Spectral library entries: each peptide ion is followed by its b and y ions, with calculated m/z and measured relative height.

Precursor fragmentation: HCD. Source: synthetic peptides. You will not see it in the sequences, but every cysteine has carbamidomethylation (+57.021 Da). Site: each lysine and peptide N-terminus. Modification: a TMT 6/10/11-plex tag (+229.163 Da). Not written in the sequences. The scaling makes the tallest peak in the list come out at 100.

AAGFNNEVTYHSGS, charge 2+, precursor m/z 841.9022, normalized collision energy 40
106.0499 2 y(1)
163.0713 1 y(2)
250.1034 2 y(3)
301.2073 46 b(1)
372.2444 39 b(2)
387.1623 49 y(4)
429.2659 72 b(3)
550.2256 3 y(5)
576.3343 58 b(4)
651.2733 4 y(6)
690.3773 74 b(5)
789.3809 1 b(13)++
804.4202 59 b(6)
933.4628 100 b(7)
1032.5311 30 b(8)
1133.5789 22 b(9)
1296.6422 3 b(10)

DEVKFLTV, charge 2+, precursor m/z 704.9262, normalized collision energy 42
118.0863 2 y(1)
219.1339 10 y(2)
345.1971 71 b(1)
465.7867 76 b(4)++
474.2397 100 b(2)
539.3209 89 b(5)++
573.3082 60 b(3)
595.8629 46 b(6)++
646.3867 18 b(7)++
836.5443 19 y(5)
930.5660 5 b(4)
935.6127 7 y(6)
1064.6553 7 y(7)
1077.6345 2 b(5)

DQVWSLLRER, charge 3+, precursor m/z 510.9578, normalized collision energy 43
175.1190 43 y(1)
230.6350 1 y(3)++
287.1770 3 y(4)++
304.1616 13 y(2)
343.7190 4 y(5)++
345.1971 39 b(1)
460.2627 2 y(3)
473.2557 100 b(2)
480.2747 9 y(7)++
529.8089 4 y(8)++
572.3242 47 b(3)
593.8382 20 y(9)++
614.3560 4 b(8)++
678.8773 3 b(9)++
686.4308 2 y(5)
758.4034 7 b(4)
773.4628 7 y(6)
845.4355 6 b(5)
958.5195 1 b(6)
959.5421 4 y(7)

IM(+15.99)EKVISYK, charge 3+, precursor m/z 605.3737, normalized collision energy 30
343.2543 33 b(1)
538.3329 67 b(5)++
539.3391 33 y(2)
594.8749 100 b(6)++
598.3943 67 y(6)++
626.3711 100 y(3)
736.4333 33 y(8)++
739.4551 67 y(4)

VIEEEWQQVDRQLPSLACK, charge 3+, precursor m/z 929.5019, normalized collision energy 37
329.2386 100 b(1)
376.2757 33 y(1)
442.3227 36 b(2)
452.7598 11 y(6)++
509.3018 1 y(7)++
536.3064 37 y(2)
571.3653 30 b(3)
607.3435 33 y(3)
651.3817 82 y(9)++
700.4079 28 b(4)
708.8951 6 y(10)++
720.4276 9 y(4)
758.4294 4 y(11)++
807.4596 12 y(5)
821.4254 13 b(11)++
822.4587 6 y(12)++
829.4504 47 b(5)
885.4547 11 b(12)++
886.4880 11 y(13)++
904.5123 77 y(6)
941.9966 11 b(13)++
979.5276 12 y(14)++
990.5231 2 b(14)++
1015.5298 14 b(6)
1017.5964 10 y(7)
1034.0391 5 b(15)++
1044.0490 8 y(15)++
1090.5811 3 b(16)++
1108.5702 7 y(16)++
1126.0996 3 b(17)++
1143.5884 11 b(7)
1145.6550 9 y(8)
1173.0916 11 y(17)++
1206.1150 3 b(18)++
1229.6335 18 y(18)++
1271.6470 7 b(8)
1301.7561 4 y(9)
1370.7153 3 b(9)
1485.7423 6 b(10)

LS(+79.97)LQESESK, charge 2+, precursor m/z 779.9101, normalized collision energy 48
343.2543 100 b(1)
376.2757 51 y(1)
463.3078 59 y(2)
592.3503 13 y(3)
679.3824 21 y(4)
808.4250 9 y(5)
936.4836 2 y(6)

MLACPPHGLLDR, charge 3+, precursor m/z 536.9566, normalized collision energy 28
175.1190 29 y(1)
355.7008 10 y(6)++
361.2107 4 b(1)
404.2272 8 y(7)++
452.7536 100 y(8)++
474.2948 11 b(2)
516.3140 7 y(4)
518.7671 22 b(7)++
532.7689 8 y(9)++
545.3318 36 b(3)
547.2778 9 b(8)++
573.3355 51 y(5)
603.8199 5 b(9)++
705.3625 73 b(4)
710.3944 28 y(6)
717.8754 50 b(11)++
807.4471 44 y(7)
904.4999 20 y(8)
1064.5305 4 y(9)

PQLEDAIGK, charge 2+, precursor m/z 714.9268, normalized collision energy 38
327.2230 4 b(1)
376.2757 38 y(1)
433.2972 100 y(2)
455.2816 69 b(2)
546.3813 31 y(3)
568.3656 29 b(3)
617.4184 87 y(4)
697.4082 30 b(4)
732.4453 28 y(5)
812.4351 77 b(5)
861.4879 23 y(6)
883.4723 35 b(6)
974.5720 16 y(7)
996.5563 21 b(7)
1053.5778 7 b(8)
1102.6306 4 y(8)

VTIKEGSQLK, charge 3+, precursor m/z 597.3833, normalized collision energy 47
329.2386 68 b(1)
376.2757 100 y(1)
430.2863 71 b(2)
450.8178 5 b(4)++
489.3598 30 y(2)
543.3704 29 b(3)
543.8498 5 b(6)++
587.3658 10 b(7)++
617.4184 10 y(3)
624.3898 5 y(7)++
651.3951 11 b(8)++
680.9318 5 y(8)++
704.4504 11 y(4)
707.9371 2 b(9)++
731.4557 8 y(9)++
761.4719 26 y(5)
890.5145 17 y(6)

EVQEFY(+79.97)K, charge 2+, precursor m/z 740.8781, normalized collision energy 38
359.2128 100 b(1)
376.2757 34 y(1)
458.2812 51 b(2)
586.3398 39 b(3)
619.3054 24 y(2)
715.3824 45 b(4)
766.3738 28 y(3)
862.4508 20 b(5)
895.4164 6 y(4)
1023.4750 3 y(5)
1105.4805 6 b(6)
1122.5433 19 y(6)

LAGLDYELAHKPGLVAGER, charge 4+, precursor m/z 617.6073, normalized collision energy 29
175.1190 15 y(1)
304.1616 1 y(2)
343.2543 6 b(1)
361.1830 2 y(3)
399.7271 9 y(8)++
414.2914 4 b(2)
431.5927 9 y(10)+++
432.2201 5 y(4)
455.2718 5 y(11)+++
471.3128 7 b(3)
492.9665 3 y(12)+++
531.2885 7 y(5)
535.9807 2 y(13)+++
557.3275 76 b(11)+++
578.3560 41 y(9)++
589.6783 2 b(12)+++
590.3351 11 y(14)+++
608.6855 2 b(13)+++
644.3726 3 y(6)
646.3802 5 b(14)+++
646.8854 72 y(10)++
656.8586 16 b(10)++
682.4040 44 y(11)++
699.4238 59 b(5)
701.3940 7 y(7)
738.9460 26 y(12)++
765.1034 6 b(18)+++
798.4468 100 y(8)
803.4673 13 y(13)++
835.4875 9 b(11)++
862.4872 20 b(6)
884.9990 4 y(14)++
942.5125 4 y(15)++
991.5298 46 b(7)
1104.6139 10 b(8)
1175.6510 22 b(9)

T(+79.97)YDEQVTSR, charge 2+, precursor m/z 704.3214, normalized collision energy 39
175.1190 73 y(1)
262.1510 20 y(2)
363.1987 26 y(3)
411.1842 24 b(1)
462.2671 16 y(4)
574.2476 1 b(2)
590.3256 46 y(5)
689.2745 20 b(3)
719.3682 100 y(6)
818.3171 11 b(4)
834.3952 27 y(7)
946.3757 12 b(5)
997.4585 37 y(8)
1045.4441 3 b(6)